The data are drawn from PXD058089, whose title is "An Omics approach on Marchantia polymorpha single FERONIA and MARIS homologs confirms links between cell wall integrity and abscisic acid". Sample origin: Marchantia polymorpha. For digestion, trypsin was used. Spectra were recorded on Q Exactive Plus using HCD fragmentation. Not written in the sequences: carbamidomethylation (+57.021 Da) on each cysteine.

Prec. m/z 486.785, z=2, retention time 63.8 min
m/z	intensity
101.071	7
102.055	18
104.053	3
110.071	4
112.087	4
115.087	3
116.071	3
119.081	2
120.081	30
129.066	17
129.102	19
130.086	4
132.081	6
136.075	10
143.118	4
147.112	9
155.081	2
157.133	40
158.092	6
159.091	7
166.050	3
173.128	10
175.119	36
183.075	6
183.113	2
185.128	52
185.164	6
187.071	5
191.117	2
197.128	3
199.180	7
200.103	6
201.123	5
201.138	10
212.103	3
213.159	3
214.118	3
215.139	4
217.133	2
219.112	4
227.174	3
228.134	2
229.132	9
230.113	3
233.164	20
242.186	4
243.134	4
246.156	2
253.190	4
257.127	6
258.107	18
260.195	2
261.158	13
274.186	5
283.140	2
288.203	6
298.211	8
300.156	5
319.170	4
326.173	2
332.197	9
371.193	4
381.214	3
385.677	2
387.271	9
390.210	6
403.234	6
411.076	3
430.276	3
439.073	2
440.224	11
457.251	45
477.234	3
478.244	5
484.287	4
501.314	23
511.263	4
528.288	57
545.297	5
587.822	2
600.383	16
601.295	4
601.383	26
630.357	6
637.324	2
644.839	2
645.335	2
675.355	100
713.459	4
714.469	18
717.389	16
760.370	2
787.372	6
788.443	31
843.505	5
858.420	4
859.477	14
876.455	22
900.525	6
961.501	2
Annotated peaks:
175.119 → y1+ +R
246.156 → y2+ +A
457.251 → y4+ +PN
528.288 → y5+ +A
675.355 → y6+ +F
788.443 → y7+ +I
859.477 → y8+ +A
185.128 → b2+ +LA
298.211 → b3+ +I
158.092 → y1-NH3+
440.224 → y4-NH3+
511.263 → y5-NH3+
157.133 → a2+
191.117 → internal-FA-CO
212.103 → internal-PN
219.112 → internal-FA
233.164 → internal-IF-CO
261.158 → internal-IF
283.140 → internal-APN
332.197 → internal-AIF
403.234 → internal-AIFA
112.087 → imm R-NH3
120.081 → imm F
Rank 1: LAIFAPNAR
How sure: very strong, 99%
Could also be: none found
Chemical formula: C45H73N13O11 | Theoretical neutral mass: 971.5553 Da | Matched intensity: 51% | Bonds covered: 7 of 8 | Residues the ladder does not order: P6-N7